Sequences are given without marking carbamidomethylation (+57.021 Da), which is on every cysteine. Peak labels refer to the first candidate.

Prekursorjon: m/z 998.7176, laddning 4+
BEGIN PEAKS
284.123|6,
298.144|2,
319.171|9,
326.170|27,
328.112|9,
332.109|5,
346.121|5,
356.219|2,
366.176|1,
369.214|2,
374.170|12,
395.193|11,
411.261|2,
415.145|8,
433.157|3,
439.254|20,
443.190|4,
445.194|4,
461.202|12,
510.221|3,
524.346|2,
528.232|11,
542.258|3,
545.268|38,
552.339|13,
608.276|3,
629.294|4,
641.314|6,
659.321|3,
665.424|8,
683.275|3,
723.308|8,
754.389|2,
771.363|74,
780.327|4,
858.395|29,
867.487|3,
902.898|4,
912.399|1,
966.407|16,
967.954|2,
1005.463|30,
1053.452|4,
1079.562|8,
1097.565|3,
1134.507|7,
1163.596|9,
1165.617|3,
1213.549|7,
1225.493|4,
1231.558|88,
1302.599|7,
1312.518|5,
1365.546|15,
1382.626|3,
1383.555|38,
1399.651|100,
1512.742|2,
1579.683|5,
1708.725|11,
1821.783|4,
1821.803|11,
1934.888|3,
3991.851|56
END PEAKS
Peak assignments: 319.171 y3 +SGR, 545.268 y5 +PE, 771.363 y7 +PE, 858.395 y8 +S, 1005.463 y9 +F, 1134.507 y10 +E, 1231.558 y11 +P, 1302.599 y12 +A, 1399.651 y13 +P, 1512.742 y14 +L, 366.176 b3 +LHD, 608.276 b5 +NQ, 723.308 b6 +N[Deamidated], 780.327 b7 +G, 966.407 b8 +W, 1225.493 b11 +SGD, 1312.518 b12 +S, 1383.555 b13 +A, 1579.683 b15 +PV, 1708.725 b16 +E, 1821.803 b17 +L, 1934.888 b18 +I, 967.954 b18^2, 1213.549 y11-18, 1382.626 y13-17, 1365.546 b13-18, 683.275 b13-18^2, 902.898 b17-17^2, 3991.851 prec, 326.170 int(PVE), 332.109 int(SDE), 356.219 int(ELI), 374.170 int(PEF), 395.193 int(PAPE), 433.157 int(SDET), 439.254 int(PVEL), 445.194 int(LSDE), 461.202 int(PEFS), 542.258 int(PAPEF), 552.339 int(PVELI), 629.294 int(PAPEFS), 665.424 int(PVELIL)
Assignment: LHDNQN[Deamidated]GWSGDSAPVELILSDETLPAPEFSPEPESGR [0.98]
Modifications: deamidation on N6 | Elemental formula: C173H259N45O64 | Monoisotopic mass: 3990.8395 Da | Mass error: +0.4 ppm | Bond coverage: 22 of 36 | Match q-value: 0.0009 | From protein: Alpha-1B-glycoprotein (A1BG, P04217) | Protein's organism: Homo sapiens | Order taken from the database: L1-D3, N4-Q5, S9-D11, P14-V15, L19-T23, P31-E32, P33-E34, S35-R37

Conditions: organism=Homo sapiens. Conditions of this sample: material: cerebrospinal fluid. Digestion: trypsin. Instrument: Q Exactive. Fragment m/z values are singly charged equivalents where a charge could be assigned, and as recorded otherwise.